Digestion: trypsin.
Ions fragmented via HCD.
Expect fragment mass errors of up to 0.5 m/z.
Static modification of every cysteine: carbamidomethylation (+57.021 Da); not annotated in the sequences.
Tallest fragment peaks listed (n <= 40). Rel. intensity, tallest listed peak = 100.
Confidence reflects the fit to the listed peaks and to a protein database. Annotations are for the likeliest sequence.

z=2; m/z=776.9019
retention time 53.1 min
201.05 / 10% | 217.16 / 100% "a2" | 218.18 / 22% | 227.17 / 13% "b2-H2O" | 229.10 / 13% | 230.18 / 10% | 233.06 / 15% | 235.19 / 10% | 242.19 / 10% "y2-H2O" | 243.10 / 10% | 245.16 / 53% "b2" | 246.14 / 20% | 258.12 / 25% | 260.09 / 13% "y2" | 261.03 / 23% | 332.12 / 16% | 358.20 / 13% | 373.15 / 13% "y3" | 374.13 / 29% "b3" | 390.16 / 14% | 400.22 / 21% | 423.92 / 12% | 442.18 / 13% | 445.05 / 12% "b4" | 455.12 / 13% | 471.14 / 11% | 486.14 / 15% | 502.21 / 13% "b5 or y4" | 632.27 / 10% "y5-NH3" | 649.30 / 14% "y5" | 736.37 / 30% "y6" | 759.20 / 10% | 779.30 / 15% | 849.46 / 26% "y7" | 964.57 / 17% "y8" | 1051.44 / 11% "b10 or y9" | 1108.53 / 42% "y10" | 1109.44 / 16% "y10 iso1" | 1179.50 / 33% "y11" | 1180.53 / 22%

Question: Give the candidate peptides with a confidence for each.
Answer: LMEAGSDLSFELLK
Certainty: confident

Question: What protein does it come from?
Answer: Carbamoyl phosphate synthase arginine-specific large chain (carB, P18185), residues 472 to 485.

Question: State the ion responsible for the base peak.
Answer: The ion observed at m/z 217.16 is a2. It represents the first 2 residues (LM), charge 1+, minus CO.

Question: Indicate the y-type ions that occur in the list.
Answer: y2, y3, y5, y6, y7, y8, y10 and y11.